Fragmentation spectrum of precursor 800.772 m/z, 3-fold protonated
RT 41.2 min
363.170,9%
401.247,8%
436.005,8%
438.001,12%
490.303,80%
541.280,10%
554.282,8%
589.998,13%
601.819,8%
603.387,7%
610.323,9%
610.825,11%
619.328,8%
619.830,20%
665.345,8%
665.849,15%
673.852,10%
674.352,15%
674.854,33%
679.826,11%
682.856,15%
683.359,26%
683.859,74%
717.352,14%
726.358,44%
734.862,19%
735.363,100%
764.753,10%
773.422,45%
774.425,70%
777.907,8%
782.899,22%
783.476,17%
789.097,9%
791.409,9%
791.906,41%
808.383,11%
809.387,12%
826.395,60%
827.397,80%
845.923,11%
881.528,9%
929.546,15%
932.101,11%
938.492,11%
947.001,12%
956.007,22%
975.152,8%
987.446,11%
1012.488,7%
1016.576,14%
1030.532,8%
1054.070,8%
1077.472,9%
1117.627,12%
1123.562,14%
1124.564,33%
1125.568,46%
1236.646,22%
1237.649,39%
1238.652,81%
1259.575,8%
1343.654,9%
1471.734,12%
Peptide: VLKPGGMVVC[+57.0215]LETSQPTLPVFK (strong)
PTMs: carbamidomethylation on C10 | Monoisotopic mass: 2399.2957 Da | Share of listed intensity explained: 24% | Measured neutral mass: 2399.294 Da | Order not shown by the fragments: V1-K3, P4-V9, C10-E12, P16-T17, P19-V20, F21-K22
Peak identities:
y7 2+	401.247
y4	490.303
int. PGGMVV	541.280
y5	603.387
b13-H2O 2+	683.859
y7-H2O	783.476
b15-H2O 2+	791.409
b15-NH3 2+	791.906
b9	881.528
y8	929.546
b18-H2O 2+	947.001
b18 2+	956.007
y9	1016.576
y19 2+	1030.532
b20 2+	1054.070
y10	1117.627

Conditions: Organism(s): Staphylococcus aureus. The protein sample was treated with trypsin for digestion. Instrument: LTQ Orbitrap, CID.